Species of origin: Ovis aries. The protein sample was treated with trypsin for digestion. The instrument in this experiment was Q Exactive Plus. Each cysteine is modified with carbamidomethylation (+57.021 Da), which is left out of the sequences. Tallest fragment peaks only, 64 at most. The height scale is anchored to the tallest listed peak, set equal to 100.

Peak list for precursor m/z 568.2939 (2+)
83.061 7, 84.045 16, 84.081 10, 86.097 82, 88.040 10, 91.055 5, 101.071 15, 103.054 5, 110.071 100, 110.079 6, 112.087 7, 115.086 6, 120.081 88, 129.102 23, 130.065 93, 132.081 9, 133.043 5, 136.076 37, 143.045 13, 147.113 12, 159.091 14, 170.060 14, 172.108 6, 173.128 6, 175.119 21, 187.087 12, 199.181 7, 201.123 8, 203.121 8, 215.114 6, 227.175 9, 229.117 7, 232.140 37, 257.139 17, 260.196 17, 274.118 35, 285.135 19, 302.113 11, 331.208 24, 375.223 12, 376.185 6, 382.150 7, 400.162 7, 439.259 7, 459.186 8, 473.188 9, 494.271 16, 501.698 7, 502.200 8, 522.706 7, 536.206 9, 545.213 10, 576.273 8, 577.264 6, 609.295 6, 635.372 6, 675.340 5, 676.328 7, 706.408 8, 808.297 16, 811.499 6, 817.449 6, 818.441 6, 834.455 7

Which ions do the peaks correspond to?
147.113 y1, 260.196 y2, 375.223 y3, 635.372 y5, 706.408 y6, 302.113 b2, 129.102 y1-H2O, 817.449 y7-NH3, 88.040 a1, 274.118 a2, 376.185 internal-FLD, 84.045 imm(Q-NH3), 84.081 imm(K-NH3), 86.097 imm(L/I), 101.071 imm(Q), 120.081 imm(F), 159.091 imm(W)

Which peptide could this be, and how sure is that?
DWQAFLDLK 0.98

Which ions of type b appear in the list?
b2.

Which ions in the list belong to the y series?
y1, y2, y3, y5 and y6.

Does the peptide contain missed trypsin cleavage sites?
No.

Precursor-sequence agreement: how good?
Computed m/z 568.2928, giving +2.0 ppm error.